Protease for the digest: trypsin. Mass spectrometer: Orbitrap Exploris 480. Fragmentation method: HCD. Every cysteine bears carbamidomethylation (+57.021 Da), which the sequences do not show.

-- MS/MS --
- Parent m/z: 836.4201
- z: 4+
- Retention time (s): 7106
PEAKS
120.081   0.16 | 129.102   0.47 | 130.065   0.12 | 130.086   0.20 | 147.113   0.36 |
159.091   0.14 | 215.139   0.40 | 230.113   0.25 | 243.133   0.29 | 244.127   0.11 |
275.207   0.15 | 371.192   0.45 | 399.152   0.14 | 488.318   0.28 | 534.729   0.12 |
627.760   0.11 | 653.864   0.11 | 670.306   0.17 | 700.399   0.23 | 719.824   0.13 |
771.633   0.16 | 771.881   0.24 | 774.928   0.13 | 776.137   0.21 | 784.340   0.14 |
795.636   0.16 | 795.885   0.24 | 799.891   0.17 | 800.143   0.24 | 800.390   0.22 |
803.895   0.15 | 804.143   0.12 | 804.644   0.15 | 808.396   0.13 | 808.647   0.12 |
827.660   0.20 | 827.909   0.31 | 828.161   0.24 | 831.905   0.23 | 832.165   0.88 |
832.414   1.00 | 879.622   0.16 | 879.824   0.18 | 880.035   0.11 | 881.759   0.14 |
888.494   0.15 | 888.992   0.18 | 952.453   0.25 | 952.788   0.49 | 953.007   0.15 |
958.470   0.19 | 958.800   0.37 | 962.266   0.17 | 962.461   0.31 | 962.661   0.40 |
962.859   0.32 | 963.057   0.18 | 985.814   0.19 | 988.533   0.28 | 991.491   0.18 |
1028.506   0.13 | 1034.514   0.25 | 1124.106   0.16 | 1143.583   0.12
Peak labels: 129.10 y1-H2O; 130.09 y1-NH3; 147.11 y1; 215.14 a2; 243.13 b2; 275.21 y2; 371.19 b3; 488.32 y4; 653.86 y11^2; 700.40 y6; 774.93 y13^2; 832.17 p-NH3^4; 832.41 p-NH3^4 iso1; 881.76 b24^3; 888.49 y15^2; 888.99 y15^2 iso1; 952.45 b26^3; 952.79 b26^3 iso1; 953.01 y16^2; 958.47 y26^3; 958.80 y26^3 iso1; 988.53 y17^2; 991.49 y27^3; 1124.11 y20^2
Matches:
1) LEQVSSDEGIGTLAENLLEALREHPDVNKK with a potassium ion in place of a proton (+37.956 Da); the site is not settled 40%
Measured neutral mass: 3341.651 Da